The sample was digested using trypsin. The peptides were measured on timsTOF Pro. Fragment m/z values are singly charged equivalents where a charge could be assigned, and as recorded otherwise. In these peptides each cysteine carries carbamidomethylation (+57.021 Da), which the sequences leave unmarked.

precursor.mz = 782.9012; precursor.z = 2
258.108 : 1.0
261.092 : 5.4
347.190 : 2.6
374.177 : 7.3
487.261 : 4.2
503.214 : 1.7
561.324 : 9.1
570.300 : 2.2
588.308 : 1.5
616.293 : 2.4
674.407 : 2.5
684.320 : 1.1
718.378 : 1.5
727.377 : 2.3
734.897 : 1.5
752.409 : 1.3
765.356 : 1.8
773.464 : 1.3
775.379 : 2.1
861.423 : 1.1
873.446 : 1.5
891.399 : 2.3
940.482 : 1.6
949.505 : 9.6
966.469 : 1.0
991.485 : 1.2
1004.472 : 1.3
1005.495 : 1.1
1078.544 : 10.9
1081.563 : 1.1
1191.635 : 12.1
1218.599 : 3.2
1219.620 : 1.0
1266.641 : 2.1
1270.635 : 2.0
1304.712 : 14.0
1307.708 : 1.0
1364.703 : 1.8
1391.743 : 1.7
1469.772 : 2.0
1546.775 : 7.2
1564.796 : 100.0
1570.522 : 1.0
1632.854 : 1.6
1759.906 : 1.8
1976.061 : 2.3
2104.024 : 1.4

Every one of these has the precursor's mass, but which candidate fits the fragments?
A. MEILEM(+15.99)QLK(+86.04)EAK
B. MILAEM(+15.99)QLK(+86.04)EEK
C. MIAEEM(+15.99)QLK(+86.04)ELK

The answer is MEILEM(+15.99)QLK(+86.04)EAK, option A. Series b and y, matched ions: 14 for A, 0 for B and 0 for C.

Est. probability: 90%
Explained peaks:
precursor: 1564.796
y10: 1304.712
y9: 1191.635
y8: 1078.544
y7: 949.505
y4: 561.324
b3: 374.177
b2: 261.092
b4: 487.261
b9: 1218.599
y3: 347.190
y5: 674.407
b5: 616.293
b7: 891.399
b8-64: 940.482
a5: 588.308
b8: 1004.472